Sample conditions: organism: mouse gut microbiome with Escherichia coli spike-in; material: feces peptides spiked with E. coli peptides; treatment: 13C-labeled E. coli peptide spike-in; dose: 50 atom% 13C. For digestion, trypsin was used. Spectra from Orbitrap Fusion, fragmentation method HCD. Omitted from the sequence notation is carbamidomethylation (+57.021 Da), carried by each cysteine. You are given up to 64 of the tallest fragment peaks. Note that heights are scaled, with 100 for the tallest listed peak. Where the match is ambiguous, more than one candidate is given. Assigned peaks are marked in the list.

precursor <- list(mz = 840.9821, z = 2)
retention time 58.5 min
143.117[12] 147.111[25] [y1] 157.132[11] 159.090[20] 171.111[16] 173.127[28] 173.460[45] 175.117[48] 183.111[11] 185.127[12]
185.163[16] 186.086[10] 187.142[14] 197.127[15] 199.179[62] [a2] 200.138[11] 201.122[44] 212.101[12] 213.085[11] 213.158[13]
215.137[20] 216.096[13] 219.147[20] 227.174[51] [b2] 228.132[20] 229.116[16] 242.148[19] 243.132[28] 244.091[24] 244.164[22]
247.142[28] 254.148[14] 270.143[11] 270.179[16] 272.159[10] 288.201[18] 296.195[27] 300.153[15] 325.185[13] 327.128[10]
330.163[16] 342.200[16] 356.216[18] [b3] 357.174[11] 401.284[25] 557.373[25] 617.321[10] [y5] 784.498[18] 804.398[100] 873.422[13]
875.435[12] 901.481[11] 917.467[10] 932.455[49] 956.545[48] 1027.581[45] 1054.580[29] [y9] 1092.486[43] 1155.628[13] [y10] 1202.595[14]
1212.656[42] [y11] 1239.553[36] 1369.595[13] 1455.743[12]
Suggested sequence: LLELGTPNIIVQNEK [99%]
Mods: none | Chemical formula: C75H129N19O24 | Theoretical neutral mass: 1679.9458 Da | Intensity explained: 17% | Bonds covered: 7 of 14 | Neutral mass: 1679.950 Da | Residues the ladder does not order: P7-I10, V11-E14
Another precursor seems to contribute: ILDQGQAGDNVGLLLR, charge 2, m/z 841.47; its peaks: y1 175.12, y2 288.20, b3 342.20, y3 401.28, y7 784.50, y9 956.55, y10 1027.58, y14 1455.74